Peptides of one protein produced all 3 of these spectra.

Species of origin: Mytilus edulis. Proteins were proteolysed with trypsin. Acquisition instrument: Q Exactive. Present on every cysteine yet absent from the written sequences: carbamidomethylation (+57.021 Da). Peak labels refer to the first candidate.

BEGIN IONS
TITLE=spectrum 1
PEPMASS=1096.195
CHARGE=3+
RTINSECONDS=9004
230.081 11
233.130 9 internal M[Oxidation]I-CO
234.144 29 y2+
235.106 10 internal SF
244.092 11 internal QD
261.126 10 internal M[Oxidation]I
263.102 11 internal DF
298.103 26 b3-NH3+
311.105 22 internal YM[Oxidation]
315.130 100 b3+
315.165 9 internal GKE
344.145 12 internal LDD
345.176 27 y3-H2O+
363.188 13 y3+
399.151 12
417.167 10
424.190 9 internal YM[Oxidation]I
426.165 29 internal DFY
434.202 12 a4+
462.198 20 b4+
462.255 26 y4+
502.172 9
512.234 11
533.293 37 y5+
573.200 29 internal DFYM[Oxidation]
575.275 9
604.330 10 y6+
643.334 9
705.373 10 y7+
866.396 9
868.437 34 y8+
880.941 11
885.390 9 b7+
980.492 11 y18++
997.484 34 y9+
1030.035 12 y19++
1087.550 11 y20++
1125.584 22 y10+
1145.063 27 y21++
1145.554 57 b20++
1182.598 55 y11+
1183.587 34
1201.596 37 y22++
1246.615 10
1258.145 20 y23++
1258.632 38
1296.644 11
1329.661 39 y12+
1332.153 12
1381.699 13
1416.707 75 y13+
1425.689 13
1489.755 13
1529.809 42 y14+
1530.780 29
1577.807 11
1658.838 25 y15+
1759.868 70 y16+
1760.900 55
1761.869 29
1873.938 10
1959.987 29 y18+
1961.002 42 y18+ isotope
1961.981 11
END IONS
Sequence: AQDFYM[Oxidation]ILDDVSITELSFGKEYTAAVESK - 99%

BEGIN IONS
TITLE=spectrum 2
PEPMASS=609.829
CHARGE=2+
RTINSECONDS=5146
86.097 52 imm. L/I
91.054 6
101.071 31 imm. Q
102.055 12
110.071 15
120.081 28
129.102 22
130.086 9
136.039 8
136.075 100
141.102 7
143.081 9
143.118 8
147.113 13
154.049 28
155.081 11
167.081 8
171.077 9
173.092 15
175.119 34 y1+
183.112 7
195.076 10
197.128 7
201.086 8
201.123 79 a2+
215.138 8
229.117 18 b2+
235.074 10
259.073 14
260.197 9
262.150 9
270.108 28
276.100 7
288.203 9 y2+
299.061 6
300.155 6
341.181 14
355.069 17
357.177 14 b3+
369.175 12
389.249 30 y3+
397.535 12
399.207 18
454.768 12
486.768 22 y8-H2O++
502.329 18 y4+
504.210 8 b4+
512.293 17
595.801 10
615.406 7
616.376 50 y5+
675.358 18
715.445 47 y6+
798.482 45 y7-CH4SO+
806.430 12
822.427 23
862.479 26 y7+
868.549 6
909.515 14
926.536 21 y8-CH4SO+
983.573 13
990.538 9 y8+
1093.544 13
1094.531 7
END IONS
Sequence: DLQM[Oxidation]VNITLR - 99%

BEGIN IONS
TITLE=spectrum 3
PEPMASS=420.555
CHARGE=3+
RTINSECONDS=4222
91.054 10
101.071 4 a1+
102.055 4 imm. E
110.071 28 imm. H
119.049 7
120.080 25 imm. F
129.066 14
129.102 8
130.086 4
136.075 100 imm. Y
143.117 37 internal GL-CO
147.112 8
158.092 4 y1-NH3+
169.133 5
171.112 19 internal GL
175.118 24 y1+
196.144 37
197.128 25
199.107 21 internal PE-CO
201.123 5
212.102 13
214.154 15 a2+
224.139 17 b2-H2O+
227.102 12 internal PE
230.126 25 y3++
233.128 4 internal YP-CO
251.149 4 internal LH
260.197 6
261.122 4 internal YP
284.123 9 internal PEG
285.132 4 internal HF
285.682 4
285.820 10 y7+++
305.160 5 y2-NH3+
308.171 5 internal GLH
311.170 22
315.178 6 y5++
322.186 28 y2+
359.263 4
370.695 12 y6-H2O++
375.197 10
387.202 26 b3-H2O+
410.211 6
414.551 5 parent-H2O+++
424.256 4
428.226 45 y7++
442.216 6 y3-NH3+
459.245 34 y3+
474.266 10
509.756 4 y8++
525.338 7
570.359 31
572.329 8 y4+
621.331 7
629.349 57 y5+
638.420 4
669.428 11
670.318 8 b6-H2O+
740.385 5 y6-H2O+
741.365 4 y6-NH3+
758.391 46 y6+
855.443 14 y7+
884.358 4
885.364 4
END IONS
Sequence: QIYPEGLHFR - 99%

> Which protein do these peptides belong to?
PHB2 (MEDL_23661, A0A8S3RSP0).

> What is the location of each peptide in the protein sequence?
QIYPEGLHFR (59-68), DLQMVNITLR (95-104), AQDFYMILDDVSITELSFGKEYTAAVESK (169-197).

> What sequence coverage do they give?
In residues: 49 of 367, or 13%.